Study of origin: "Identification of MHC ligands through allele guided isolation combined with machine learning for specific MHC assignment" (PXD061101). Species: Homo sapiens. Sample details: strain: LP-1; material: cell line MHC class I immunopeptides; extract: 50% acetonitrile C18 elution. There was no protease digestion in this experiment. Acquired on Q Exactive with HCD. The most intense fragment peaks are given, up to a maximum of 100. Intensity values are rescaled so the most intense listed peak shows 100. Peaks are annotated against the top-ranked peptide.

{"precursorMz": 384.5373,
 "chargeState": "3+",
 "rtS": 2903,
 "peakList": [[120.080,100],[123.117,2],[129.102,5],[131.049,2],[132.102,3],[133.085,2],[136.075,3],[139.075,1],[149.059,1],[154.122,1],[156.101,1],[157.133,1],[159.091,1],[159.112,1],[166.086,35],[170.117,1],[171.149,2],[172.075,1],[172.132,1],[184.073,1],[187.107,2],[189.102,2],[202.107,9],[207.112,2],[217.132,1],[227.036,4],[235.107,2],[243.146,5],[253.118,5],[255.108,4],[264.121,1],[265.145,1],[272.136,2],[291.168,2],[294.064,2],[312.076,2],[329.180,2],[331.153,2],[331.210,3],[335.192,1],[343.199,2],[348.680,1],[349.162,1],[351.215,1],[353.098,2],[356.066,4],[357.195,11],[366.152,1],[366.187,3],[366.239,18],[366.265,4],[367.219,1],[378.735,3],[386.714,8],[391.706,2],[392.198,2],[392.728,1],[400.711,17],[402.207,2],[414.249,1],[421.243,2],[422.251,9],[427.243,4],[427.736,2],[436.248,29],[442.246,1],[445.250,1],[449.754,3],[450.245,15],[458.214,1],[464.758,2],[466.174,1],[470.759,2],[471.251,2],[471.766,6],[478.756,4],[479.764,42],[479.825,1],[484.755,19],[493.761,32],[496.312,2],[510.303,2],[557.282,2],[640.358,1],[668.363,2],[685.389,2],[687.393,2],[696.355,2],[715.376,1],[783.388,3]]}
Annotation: y1 at 166.086, y2 at 253.118, b2 at 272.136, b3 at 458.214, b4 at 557.282, b5(2+) at 357.195, b6(2+) at 400.711, b7(2+) at 450.245, b8(2+) at 493.761, y2-H2O at 235.107, b2-NH3 at 255.108, b5-NH3 at 696.355, b5-NH3(2+) at 348.680, b6-NH3 at 783.388, b6-H2O(2+) at 391.706, b6-NH3(2+) at 392.198, b8-H2O(2+) at 484.755, int SV-CO at 159.112, int SV at 187.107, imm F at 120.080, imm W at 159.091
Shortlist:
#1 DRWVRSVSF (0.99)
Formula: C52H78N16O14 | Monoisotopic mass: 1150.5883 Da | Matched intensity: 51% | Cleavages seen: 7 of 8 | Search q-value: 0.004 | From protein: WD repeat and SOCS box-containing protein 1 (WSB1, Q9Y6I7) | Location: 311-319 | Protein's organism: Homo sapiens | Measured neutral mass: 1150.590 Da | Order taken from the database: D1-R2